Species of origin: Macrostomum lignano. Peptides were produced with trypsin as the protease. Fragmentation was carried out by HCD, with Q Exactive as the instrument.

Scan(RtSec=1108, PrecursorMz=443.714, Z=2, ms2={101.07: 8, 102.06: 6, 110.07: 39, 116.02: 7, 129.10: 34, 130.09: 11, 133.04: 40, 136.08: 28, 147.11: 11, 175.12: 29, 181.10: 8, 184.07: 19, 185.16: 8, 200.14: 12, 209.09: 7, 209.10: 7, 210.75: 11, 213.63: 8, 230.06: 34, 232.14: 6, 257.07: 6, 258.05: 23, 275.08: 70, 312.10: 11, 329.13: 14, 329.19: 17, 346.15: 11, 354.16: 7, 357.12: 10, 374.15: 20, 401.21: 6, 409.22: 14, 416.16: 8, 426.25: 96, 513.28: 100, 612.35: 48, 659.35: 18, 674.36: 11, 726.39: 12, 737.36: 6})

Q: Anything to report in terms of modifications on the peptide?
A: Yes, it has carbamidomethylation on C1.

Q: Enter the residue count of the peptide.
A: It has 8 residues.

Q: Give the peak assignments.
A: {"y1": 175.12, "y2": 232.14, "y3": 329.19, "y4": 426.25, "y4++": 213.63, "y5": 513.28, "y6": 612.35, "y7": 726.39, "b2": 275.08, "b3": 374.15, "y4-NH3": 409.22, "b2-H2O": 257.07, "b2-NH3": 258.05, "b3-NH3": 357.12, "a1": 133.04, "a3": 346.15}

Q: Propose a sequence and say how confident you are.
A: C[Carbamidomethyl]NVSPPGR, probability 99%

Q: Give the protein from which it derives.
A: Receptor protein-tyrosine kinase (BOX15_Mlig024543g2, A0A267FXJ2), residues 58 to 65; number of other genes with the same peptide: 8.

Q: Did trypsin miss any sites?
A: The peptide contains none.

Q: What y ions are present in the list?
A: y1, y2, y3, y4, y5, y6 and y7.